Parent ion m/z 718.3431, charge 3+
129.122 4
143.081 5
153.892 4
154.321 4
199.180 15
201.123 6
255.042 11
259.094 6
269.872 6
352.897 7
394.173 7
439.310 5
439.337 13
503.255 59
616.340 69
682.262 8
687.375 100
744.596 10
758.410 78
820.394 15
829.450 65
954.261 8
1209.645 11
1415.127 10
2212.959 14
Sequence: VANFEYIDENEAAALEAQR
How sure: strong, 90%
Modifications: none; Chemical formula: C93H141N25O34; Mass error: +0.1 ppm; Stretches of unproven order: V1-E11, E16-R19
Explained peaks:
143.081	int AA
503.255	y4+
616.340	y5+
687.375	y6+
758.410	y7+
829.450	y8+

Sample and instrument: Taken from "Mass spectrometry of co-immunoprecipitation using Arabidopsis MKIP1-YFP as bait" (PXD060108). organism=Arabidopsis thaliana. Co-immunoprecipitation with anti-YFP beads coupled to shotgun proteomics was used to identify proteins bound to the plastid protein MKIP1 in Arabidopsis lines expressing MKIP1-YFP, with untransformed wild-type (Col-0) plants as controls. Three independent experiments with multiple replicate plants were analysed separately. Sample details: strain: Col-0; extract: anti-YFP co-immunoprecipitate. Protein cleavage by trypsin. Instrument of acquisition: Q Exactive. These are deconvoluted peaks, so an ion of higher charge, the precursor included, can appear at its 1+ m/z.